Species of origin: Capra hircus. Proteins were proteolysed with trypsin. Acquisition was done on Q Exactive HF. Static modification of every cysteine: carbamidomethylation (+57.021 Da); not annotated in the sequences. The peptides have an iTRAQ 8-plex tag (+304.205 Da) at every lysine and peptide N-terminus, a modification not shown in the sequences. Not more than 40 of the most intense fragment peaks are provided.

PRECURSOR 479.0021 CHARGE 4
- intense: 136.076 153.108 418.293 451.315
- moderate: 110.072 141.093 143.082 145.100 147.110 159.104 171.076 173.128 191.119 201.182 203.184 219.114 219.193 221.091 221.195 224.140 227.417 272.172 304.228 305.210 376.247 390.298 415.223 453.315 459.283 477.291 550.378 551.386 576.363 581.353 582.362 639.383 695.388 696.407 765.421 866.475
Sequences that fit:
  ATVAAFAASEGHSHPR (90%)
Chemical formula: C76[13C]7H129N26[15N]O25
Matched intensity: 14%
Backbone bonds with an ion: 4 of 15
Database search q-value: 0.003
Precursor neutral mass: 1911.979 Da
Explained peaks:
m/z 305.21: cleaved tag
m/z 376.25: b1
m/z 272.17: y2
m/z 477.29: b2
m/z 459.28: b2-H2O
m/z 110.07: Imm-H
m/z 576.36: b3